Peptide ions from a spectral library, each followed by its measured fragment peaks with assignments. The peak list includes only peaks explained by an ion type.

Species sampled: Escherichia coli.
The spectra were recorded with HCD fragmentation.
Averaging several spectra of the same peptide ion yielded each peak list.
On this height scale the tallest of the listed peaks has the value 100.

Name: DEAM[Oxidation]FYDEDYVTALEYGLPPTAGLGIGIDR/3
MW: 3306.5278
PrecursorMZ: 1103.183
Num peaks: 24
286.1759 2 int(TAL)
290.1455 1 y2
296.1602 2 int(PPT)
314.1708 2 int(ALE)
316.1136 1 b3
350.1343 2 int(EYG)
367.1974 1 int(PPTA)
415.2210 3 int(TALE)
460.2516 5 y4
535.3043 5 y11++
573.3378 1 y5
583.8301 54 y12++
630.3554 6 y6
800.4632 6 y8
871.4990 3 y9
972.5460 4 y10
1069.6001 9 y11
1148.6447 3 y12-H2O
1149.6376 4 y12-H2O isotope
1166.6531 100 y12
1279.7386 4 y13
1336.7607 12 y14
1499.8187 6 y15
1628.8632 3 y16
Confidence in the match: 0.99